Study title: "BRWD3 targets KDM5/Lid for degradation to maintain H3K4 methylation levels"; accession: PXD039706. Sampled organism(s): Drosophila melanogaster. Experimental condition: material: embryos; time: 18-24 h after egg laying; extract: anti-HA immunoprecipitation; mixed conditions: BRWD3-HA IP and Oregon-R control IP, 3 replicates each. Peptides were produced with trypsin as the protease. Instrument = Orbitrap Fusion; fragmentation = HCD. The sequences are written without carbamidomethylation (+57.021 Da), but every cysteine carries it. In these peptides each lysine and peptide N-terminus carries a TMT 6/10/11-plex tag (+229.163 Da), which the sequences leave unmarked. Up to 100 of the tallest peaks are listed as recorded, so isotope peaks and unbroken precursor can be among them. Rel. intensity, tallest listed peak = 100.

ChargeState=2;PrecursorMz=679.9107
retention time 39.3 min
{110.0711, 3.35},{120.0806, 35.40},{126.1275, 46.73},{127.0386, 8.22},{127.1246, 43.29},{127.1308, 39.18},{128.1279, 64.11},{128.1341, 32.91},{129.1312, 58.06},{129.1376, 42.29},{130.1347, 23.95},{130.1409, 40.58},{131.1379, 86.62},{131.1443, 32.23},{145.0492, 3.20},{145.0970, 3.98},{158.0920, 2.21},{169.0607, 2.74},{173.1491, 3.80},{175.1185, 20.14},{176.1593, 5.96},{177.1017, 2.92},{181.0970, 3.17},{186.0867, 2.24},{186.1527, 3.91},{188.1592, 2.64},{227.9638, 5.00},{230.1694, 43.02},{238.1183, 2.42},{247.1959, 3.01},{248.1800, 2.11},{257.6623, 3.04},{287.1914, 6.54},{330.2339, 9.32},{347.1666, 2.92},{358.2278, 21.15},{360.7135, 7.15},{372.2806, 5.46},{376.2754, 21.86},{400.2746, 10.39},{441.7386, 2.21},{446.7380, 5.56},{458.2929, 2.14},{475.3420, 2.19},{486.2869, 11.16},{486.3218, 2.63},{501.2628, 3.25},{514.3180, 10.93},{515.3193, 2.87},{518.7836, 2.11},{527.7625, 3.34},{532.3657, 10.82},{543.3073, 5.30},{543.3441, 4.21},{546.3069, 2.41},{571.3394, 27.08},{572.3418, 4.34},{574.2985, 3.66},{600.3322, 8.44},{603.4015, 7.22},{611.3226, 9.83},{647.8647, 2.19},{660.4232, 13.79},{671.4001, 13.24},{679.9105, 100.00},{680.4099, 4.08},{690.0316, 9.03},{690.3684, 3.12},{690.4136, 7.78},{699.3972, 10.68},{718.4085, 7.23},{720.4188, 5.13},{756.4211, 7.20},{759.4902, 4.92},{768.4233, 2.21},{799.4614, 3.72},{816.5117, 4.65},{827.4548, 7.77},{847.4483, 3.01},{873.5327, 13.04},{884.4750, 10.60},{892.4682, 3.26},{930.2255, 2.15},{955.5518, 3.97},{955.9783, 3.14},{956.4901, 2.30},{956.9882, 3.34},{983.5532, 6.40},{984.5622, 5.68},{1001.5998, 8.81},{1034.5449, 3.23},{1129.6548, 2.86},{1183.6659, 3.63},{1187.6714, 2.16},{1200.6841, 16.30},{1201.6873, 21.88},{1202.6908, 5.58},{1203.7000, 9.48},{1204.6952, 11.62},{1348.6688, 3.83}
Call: QQGGVGAGVK, probability 99%
PTMs: only the fixed ones; Elemental formula: C53[13C]8H105N15[15N]2O17; Calculated monoisotopic mass: 1357.8083 Da; Species: Drosophila melanogaster; Neutral mass: 1357.807 Da; Order not shown by the fragments: none
Ion assignments: 376.28 y(1), 475.34 y(2), 532.37 y(3), 603.40 y(4), 660.42 y(5), 759.49 y(6), 816.51 y(7), 873.53 y(8), 1001.60 y(9), 358.23 b(1), 486.29 b(2), 543.31 b(3), 600.33 b(4), 699.40 b(5), 756.42 b(6), 827.45 b(7), 884.48 b(8), 983.55 b(9), 330.23 a(1), 458.29 a(2), 799.46 a(7), 955.55 a(9), 671.40 precursor-NH3++, 679.91 precursor++, 186.09 internal GAG, 230.17 intact tag, 126.13 tag reporter, 127.12 tag reporter, 127.13 tag reporter, 128.13 tag reporter, 128.13 tag reporter, 129.13 tag reporter, 129.14 tag reporter, 130.13 tag reporter, 130.14 tag reporter, 131.14 tag reporter, 131.14 tag reporter, 680.41 precursor++ 13C, 984.56 b(9) 13C